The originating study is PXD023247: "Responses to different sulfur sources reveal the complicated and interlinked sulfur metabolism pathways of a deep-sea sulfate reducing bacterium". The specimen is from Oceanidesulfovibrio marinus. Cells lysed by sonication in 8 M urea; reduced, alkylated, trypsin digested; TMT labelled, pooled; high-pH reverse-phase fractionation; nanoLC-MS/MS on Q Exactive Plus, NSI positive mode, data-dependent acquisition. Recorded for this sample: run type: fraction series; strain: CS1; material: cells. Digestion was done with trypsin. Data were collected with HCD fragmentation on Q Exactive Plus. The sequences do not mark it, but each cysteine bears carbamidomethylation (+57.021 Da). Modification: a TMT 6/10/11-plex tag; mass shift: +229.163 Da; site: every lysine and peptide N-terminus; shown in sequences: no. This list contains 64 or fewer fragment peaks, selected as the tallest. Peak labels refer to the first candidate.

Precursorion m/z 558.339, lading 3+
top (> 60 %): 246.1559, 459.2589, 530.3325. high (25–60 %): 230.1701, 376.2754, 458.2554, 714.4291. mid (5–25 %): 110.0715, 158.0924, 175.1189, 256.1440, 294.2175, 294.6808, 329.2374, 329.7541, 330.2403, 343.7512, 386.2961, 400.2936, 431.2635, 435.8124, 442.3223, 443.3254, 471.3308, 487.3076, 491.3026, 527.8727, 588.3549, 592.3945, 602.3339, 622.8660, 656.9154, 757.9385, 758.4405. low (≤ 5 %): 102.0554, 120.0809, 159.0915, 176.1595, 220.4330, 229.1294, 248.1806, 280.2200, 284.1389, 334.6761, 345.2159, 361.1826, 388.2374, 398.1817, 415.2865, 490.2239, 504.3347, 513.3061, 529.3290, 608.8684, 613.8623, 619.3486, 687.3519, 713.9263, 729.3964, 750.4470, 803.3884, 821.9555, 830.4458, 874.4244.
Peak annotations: 175.1189 [y_1]; 246.1559 [y_2]; 361.1826 [y_3]; 490.2239 [y_4]; 803.3884 [y_7]; 874.4244 [y_8]; 294.2175 [b_1 2+]; 343.7512 [b_2 2+]; 400.2936 [b_3 2+]; 435.8124 [b_4 2+]; 471.3308 [b_5 2+]; 527.8727 [b_6 2+]; 592.3945 [b_7 2+]; 656.9154 [b_8 2+]; 714.4291 [b_9 2+]; 158.0924 [y_1-NH3]; 229.1294 [y_2-NH3]; 102.0554 [imm(E)]; 230.1701 [intact tag]
ID: KVLAALEEDAR - 99%
Elemental formula: C68[13C]8H131N17[15N]2O22
Calculated monoisotopic mass: 1671.9925 Da
Matched intensity: 38%
Bonds covered: 10 of 10
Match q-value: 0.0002
Residues whose order the peaks leave open: none